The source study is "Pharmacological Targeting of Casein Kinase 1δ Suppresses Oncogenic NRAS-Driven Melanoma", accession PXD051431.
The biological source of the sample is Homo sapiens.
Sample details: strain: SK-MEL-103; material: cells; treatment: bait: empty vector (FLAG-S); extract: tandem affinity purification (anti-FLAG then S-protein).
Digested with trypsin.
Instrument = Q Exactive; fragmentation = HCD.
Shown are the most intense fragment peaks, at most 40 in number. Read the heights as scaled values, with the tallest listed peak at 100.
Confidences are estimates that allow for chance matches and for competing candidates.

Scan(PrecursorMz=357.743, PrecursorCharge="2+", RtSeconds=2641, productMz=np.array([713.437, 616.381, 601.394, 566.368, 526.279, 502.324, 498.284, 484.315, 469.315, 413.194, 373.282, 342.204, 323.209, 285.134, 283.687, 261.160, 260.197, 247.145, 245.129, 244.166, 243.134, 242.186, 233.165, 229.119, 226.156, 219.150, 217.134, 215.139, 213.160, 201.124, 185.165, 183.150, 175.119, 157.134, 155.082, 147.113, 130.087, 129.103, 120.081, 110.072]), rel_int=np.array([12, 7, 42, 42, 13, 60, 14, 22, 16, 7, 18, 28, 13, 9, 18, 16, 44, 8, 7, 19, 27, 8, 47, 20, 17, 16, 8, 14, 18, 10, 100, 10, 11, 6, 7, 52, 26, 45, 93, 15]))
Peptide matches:
- LLLSVGL, very low, 15%
- LIISVGI, very low, 15%
- LLLSVGI, very low, 15%
The sequence fits with Ile and with Leu.
Matched peaks (best match):
mz,ion
601.394,y6